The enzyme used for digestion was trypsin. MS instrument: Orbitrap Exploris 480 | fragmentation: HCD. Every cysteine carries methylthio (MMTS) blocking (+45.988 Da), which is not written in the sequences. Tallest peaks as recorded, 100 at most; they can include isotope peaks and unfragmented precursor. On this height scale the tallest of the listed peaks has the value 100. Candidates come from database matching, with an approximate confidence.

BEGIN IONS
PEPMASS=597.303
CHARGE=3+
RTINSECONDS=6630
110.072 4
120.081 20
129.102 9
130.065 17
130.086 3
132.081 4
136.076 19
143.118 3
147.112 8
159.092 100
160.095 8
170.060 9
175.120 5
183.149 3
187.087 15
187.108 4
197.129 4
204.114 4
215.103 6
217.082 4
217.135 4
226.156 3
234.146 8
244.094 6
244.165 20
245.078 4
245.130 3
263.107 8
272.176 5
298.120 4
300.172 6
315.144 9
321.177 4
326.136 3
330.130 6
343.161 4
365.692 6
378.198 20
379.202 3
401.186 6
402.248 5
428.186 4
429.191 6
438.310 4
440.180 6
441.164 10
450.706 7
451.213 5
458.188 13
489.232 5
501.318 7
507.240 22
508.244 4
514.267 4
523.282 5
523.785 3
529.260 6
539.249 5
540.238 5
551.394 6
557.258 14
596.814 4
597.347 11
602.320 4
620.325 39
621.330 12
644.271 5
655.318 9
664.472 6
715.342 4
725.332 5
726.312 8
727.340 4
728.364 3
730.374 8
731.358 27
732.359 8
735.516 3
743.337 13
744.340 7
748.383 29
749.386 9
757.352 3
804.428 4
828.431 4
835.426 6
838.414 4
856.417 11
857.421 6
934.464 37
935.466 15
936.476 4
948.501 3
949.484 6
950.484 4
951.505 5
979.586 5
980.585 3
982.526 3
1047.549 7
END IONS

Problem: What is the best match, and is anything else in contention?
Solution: {"QDVDVWLWQLEGSSK": "90%"}

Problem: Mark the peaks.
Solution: y1 = 147.112, y2 = 234.146, y3 = 321.177, y4 = 378.198, y5 = 507.240, y6 = 620.325, y7 = 748.383, y8 = 934.464, y9 = 1047.549, b2 = 244.094, b3 = 343.161, b4 = 458.188, b5 = 557.258, b6 = 743.337, b7 = 856.417, y1-H2O = 129.102, y1-NH3 = 130.086, y5-H2O = 489.232, y6-H2O = 602.320, y7-H2O = 730.374, y7-NH3 = 731.358, y7-H2O++ = 365.692, b3-NH3 = 326.136, b4-H2O = 440.180, b4-NH3 = 441.164, b5-H2O = 539.249, b6-H2O = 725.332, b6-NH3 = 726.312, b7-H2O = 838.414, a5 = 529.260, a6 = 715.342, internal-DV-CO = 187.108, internal-DV = 215.103, internal-WL-CO = 272.176, internal-WL = 300.172, internal-WQ = 315.144, internal-DVD = 330.130, internal-DVWL = 514.267, immonium W = 159.092, immonium W isotope = 160.095, y4 isotope = 379.202, y5 isotope = 508.244, y6 isotope = 621.330, y7-NH3 isotope = 732.359, b6 isotope = 744.340, y7 isotope = 749.386, b7 isotope = 857.421, y8 isotope = 935.466, y8 2nd isotope = 936.476

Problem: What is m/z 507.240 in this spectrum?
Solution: m/z 507.240 corresponds to y5, i.e. the last 5 residues (EGSSK), charge 1+.

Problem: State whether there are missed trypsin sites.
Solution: No.